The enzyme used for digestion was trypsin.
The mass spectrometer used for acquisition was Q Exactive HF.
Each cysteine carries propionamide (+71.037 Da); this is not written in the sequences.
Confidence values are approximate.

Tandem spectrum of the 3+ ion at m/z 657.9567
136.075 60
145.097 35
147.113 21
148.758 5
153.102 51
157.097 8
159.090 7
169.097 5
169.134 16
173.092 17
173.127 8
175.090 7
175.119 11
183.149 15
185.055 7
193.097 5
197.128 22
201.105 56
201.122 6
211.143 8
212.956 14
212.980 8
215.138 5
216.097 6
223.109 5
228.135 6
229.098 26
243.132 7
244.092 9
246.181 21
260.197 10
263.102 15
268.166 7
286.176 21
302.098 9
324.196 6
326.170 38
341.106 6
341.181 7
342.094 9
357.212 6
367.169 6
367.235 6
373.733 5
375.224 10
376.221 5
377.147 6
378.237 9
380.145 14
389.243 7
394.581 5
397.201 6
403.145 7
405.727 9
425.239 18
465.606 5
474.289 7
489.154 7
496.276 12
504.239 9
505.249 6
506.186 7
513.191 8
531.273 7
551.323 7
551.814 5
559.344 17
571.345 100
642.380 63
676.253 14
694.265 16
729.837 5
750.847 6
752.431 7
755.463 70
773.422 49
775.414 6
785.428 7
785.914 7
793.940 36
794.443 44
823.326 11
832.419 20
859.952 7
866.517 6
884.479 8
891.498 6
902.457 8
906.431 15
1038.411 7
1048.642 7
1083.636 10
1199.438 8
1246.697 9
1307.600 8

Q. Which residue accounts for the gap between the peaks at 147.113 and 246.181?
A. A difference of 99.068 is observed; it matches valine (V), residue mass 99.068.

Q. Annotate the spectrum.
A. 147.113 (y_1) | 246.181 (y_2) | 375.224 (y_3) | 474.289 (y_4) | 571.345 (y_5) | 286.176 (y_5^2+) | 642.380 (y_6) | 773.422 (y_7) | 902.457 (y_8) | 173.092 (b_2) | 403.145 (b_4) | 694.265 (b_7) | 1199.438 (b_11) | 357.212 (y_3-18) | 513.191 (b_6-18) | 676.253 (b_7-18) | 823.326 (b_8-18) | 145.097 (a_2) | 244.092 (DAG internal) | 268.166 (APV internal) | 302.098 (AN[+0.9840]D internal) | 326.170 (PVE internal) | 377.147 (FDN internal) | 425.239 (PVEV internal) | 506.186 (FDNE internal) | 136.075 (immonium Y)

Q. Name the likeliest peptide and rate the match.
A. TAN[+0.9840]DAGYFDNEMAPVEVK (very likely, 95%)